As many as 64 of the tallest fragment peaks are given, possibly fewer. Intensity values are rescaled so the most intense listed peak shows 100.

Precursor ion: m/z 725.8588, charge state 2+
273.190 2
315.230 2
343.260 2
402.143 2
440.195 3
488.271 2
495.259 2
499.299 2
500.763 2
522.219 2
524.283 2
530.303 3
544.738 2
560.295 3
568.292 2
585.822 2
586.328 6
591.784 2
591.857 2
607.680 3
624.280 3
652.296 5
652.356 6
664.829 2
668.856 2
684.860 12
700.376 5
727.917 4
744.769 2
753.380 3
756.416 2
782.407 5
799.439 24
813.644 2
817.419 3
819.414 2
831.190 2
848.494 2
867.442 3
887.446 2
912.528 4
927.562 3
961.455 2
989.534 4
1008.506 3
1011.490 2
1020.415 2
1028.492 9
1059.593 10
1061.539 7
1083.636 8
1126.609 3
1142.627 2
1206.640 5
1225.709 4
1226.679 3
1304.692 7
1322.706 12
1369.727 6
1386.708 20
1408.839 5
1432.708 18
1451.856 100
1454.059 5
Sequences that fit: {"M(+15.99)PM(+15.99)FIVNTNVPR": "very strong"}
PTMs: oxidation on M1 and oxidation on M3; Elemental formula: C63H103N17O18S2; Intensity explained: 19%; Cleavages seen: 7 of 11; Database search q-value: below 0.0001; Neutral mass: 1449.703 Da; Order not fixed by the main ion series: T8-R12
Assignments: 530.303 (y9²⁺); 586.328 (y5); 652.296 (b5); 652.356 (y11²⁺); 700.376 (y6); 782.407 (y7-NH3); 799.439 (y7); 912.528 (y8); 1059.593 (y9); 1206.640 (y10)

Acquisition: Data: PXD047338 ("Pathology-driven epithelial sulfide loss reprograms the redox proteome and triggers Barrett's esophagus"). The sample analysed here came from Homo sapiens. Biopsies lysed in HEN buffer with NBF-Cl; persulfidated proteins enriched (dimedone-based switch) or total proteome after methanol/chloroform precipitation; trypsin digestion, HLB desalting; nanoLC C18 gradient, timsTOF Pro 2 PASEF DDA; PEAKS Online. Sample details: material: esophageal biopsy. Protein digestion was performed with trypsin. Instrument: timsTOF Pro 2.